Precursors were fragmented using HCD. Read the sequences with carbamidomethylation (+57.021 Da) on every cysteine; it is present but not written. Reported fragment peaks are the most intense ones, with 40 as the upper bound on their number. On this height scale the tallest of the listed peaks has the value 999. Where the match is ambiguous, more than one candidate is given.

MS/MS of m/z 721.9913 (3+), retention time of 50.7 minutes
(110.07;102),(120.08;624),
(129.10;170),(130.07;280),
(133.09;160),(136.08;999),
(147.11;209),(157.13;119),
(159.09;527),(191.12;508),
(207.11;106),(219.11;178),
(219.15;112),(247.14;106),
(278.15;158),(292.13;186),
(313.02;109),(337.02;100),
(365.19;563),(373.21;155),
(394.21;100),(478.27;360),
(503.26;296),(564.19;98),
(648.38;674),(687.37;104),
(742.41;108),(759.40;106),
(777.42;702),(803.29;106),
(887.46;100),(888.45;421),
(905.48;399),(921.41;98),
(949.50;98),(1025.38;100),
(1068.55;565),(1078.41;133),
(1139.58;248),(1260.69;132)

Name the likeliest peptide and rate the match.
AFDDDSTSWAYQEGILSMK (99%)

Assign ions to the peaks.
y1 (147.11), y2 (278.15), y3 (365.19), y4 (478.27), y6 (648.38), y7 (777.42), y8 (905.48), y9 (1068.55), y10 (1139.58), b2 (219.11), b5 (564.19), b9 (1025.38), y1-H2O (129.10), y7-H2O (759.40), y8-H2O (887.46), y8-NH3 (888.45), b10-H2O (1078.41), a2 (191.12), internal-YQ (292.13), Imm-F (120.08), Imm-Y (136.08), Imm-W (159.09)

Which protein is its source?
Raftlin-2 (RFTN2, Q52LD8), residues 251 to 269.